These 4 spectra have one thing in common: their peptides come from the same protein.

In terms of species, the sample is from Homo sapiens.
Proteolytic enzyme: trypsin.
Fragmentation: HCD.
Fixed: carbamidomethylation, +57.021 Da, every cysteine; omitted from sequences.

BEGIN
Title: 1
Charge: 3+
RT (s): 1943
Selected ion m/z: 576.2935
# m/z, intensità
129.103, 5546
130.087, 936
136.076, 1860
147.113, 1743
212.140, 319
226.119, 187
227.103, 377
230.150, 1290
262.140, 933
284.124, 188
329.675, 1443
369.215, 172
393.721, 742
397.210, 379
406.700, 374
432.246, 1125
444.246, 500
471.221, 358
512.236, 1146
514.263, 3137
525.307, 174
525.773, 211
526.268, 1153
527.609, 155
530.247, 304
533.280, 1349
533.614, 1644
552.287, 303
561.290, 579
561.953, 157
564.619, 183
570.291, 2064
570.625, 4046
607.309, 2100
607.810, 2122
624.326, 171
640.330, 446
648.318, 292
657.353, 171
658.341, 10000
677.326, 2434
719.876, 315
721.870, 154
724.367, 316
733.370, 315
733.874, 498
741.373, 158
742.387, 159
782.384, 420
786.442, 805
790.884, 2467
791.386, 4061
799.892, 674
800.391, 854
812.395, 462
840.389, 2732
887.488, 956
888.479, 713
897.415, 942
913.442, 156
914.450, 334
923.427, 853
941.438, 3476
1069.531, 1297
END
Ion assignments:
- y_1+, 147.113
- y_2+, 262.140
- y_4+, 432.246
- y_5+, 561.290
- y_6+, 658.341
- y_6++, 329.675
- y_7+, 786.442
- y_7++, 393.721
- y_8+, 887.488
- y_8++, 444.246
- y_9++, 525.773
- y_10++, 607.309
- y_13+++, 533.280
- b_4+, 514.263
- b_5+, 677.326
- b_6+, 840.389
- b_7+, 941.438
- b_7++, 471.221
- b_8+, 1069.531
- b_10++, 648.318
- b_12++, 733.370
- b_13++, 790.884
- y_1-H2O+, 129.103
- y_1-NH3+, 130.087
- y_6-H2O+, 640.330
- b_7-H2O+, 923.427
- b_8-H2O++, 526.268
- b_12-H2O++, 724.367
- a_6+, 812.395
- a_7+, 913.442
- precursor-H2O+++, 570.291
- internal TK-H2O, 212.140
- internal PQ(deam), 227.103
- internal TK, 230.150
- internal PQ(deam)G, 284.124
- internal PQ(deam)GL, 397.210
- internal PQ(deam)GLD, 512.236
- imm. Y, 136.076
- y_13+++ 13C, 533.614
- precursor-H2O+++ 13C, 570.625
- y_10++ 13C, 607.810
- b_12++ 13C, 733.874
- b_13++ 13C, 791.386
Top hit: ERLDYYTKPQ(deam)GLDK
Est. probability: 0.99

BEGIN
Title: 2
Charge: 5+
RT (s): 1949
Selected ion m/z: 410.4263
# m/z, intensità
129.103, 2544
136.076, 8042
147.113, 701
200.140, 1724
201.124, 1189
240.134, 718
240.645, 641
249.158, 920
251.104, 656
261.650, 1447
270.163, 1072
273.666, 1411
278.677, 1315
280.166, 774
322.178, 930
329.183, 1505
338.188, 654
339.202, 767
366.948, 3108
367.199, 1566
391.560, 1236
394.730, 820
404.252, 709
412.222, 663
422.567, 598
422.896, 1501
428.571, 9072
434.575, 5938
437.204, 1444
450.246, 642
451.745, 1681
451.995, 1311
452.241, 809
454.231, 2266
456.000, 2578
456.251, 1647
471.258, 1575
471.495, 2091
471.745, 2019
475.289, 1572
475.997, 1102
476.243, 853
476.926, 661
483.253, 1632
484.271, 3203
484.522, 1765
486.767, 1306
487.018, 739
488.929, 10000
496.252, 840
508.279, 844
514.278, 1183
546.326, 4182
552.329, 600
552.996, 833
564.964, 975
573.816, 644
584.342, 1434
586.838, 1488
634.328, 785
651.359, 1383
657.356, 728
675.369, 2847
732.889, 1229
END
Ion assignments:
- y_1+, 147.113
- y_3+, 404.252
- y_4+, 475.289
- y_5+, 546.326
- y_5++, 273.666
- y_6+, 675.369
- y_6++, 338.188
- y_7++, 394.730
- y_10++, 586.838
- y_10+++, 391.560
- y_11++, 651.359
- y_11+++, 434.575
- y_12++, 732.889
- y_12+++, 488.929
- y_14+++, 564.964
- b_4+, 471.258
- b_5+, 584.342
- y_1-H2O+, 129.103
- y_6-H2O+, 657.356
- y_6-H2O++, 329.183
- y_8-NH3++, 450.246
- y_9-NH3++, 514.278
- b_3-NH3+, 339.202
- b_4-NH3+, 454.231
- a_2+, 200.140
- imm. Y, 136.076
Top hit: NLKDIYEKQQLEAAKEK
Est. probability: 0.99

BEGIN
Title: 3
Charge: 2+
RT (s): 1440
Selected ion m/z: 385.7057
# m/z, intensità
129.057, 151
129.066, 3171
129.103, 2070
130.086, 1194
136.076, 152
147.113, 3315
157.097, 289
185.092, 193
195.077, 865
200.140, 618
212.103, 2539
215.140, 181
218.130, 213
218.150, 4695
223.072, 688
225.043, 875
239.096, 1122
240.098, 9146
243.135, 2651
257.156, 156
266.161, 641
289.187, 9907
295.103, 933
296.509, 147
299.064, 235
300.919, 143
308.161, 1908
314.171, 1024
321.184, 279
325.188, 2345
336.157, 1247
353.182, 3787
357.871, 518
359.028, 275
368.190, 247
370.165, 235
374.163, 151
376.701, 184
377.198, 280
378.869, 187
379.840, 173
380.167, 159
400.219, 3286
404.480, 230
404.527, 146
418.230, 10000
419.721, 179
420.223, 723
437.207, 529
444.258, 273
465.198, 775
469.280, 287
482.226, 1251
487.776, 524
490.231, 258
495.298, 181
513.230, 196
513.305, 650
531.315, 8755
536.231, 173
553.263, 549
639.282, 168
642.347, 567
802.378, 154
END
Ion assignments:
- y_1+, 147.113
- y_2+, 218.150
- y_3+, 289.187
- y_4+, 418.230
- y_5+, 531.315
- y_5++, 266.161
- b_2+, 240.098
- b_3+, 353.182
- b_4+, 482.226
- b_5+, 553.263
- y_1-H2O+, 129.103
- y_1-NH3+, 130.086
- y_2-H2O+, 200.140
- y_4-H2O+, 400.219
- y_5-H2O+, 513.305
- y_5-H2O++, 257.156
- y_6-NH3+, 642.347
- y_6-H2O++, 321.184
- b_2-NH3+, 223.072
- b_3-NH3+, 336.157
- b_4-NH3+, 465.198
- b_5-NH3+, 536.231
- a_2+, 212.103
- a_3+, 325.188
- precursor-H2O++, 376.701
- precursor-NH3++, 377.198
- internal LE-CO, 215.140
- internal LE, 243.135
- internal LEA, 314.171
Top hit: (pyro)-QQLEAAK
Est. probability: 0.99

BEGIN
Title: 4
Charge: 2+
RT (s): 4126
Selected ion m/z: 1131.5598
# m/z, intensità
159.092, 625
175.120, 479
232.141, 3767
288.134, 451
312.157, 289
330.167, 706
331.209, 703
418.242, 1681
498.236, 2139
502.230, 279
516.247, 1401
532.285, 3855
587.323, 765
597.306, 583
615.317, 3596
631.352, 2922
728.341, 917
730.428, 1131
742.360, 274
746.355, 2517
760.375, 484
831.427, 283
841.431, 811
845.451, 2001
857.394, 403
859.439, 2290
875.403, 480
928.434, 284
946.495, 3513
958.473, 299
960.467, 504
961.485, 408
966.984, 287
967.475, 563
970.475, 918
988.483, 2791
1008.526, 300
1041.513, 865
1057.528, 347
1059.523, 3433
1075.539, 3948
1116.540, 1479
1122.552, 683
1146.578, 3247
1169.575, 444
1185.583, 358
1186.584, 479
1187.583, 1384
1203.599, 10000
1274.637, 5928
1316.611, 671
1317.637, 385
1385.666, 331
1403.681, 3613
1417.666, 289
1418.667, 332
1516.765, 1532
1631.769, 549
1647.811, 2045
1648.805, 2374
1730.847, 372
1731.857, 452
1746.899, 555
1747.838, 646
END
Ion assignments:
- y_1+, 175.120
- y_2+, 232.141
- y_3+, 331.209
- y_4+, 418.242
- y_5+, 532.285
- y_6+, 631.352
- y_7+, 730.428
- y_8+, 845.451
- y_9+, 946.495
- y_10+, 1075.539
- y_11+, 1146.578
- y_12+, 1203.599
- y_13+, 1274.637
- y_14+, 1403.681
- y_15+, 1516.765
- y_16+, 1647.811
- y_18++, 966.984
- b_3+, 330.167
- b_4+, 516.247
- b_5+, 615.317
- b_6+, 746.355
- b_7+, 859.439
- b_8+, 988.483
- b_9+, 1059.523
- b_10+, 1116.540
- b_11+, 1187.583
- b_12+, 1316.611
- b_13+, 1417.666
- b_15+, 1631.769
- b_16+, 1730.847
- y_10-H2O+, 1057.528
- y_12-H2O+, 1185.583
- y_12-NH3+, 1186.584
- y_14-H2O+, 1385.666
- y_18-NH3++, 958.473
- b_3-H2O+, 312.157
- b_4-H2O+, 498.236
- b_5-H2O+, 597.306
- b_6-H2O+, 728.341
- b_7-H2O+, 841.431
- b_8-H2O+, 970.475
- b_9-H2O+, 1041.513
- b_11-H2O+, 1169.575
- a_5+, 587.323
- precursor-H2O++, 1122.552
- internal TW, 288.134
- imm. W, 159.092
- b_13+ 13C, 1418.667
- y_16+ 13C, 1648.805
- b_16+ 13C, 1731.857
Top hit: DITWVMLEAGAETDVVNSVGR
Est. probability: 0.99

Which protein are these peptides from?
Ankyrin repeat and MYND domain-containing protein 2 (ANKMY2, Q8IV38).

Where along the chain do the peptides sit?
DITWVMLEAGAETDVVNSVGR (94-114), ERLDYYTKPQGLDK (139-152), NLKDIYEKQQLEAAKEK (359-375), QQLEAAK (367-373).

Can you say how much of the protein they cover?
Together they cover 52 out of 441 residues (12%).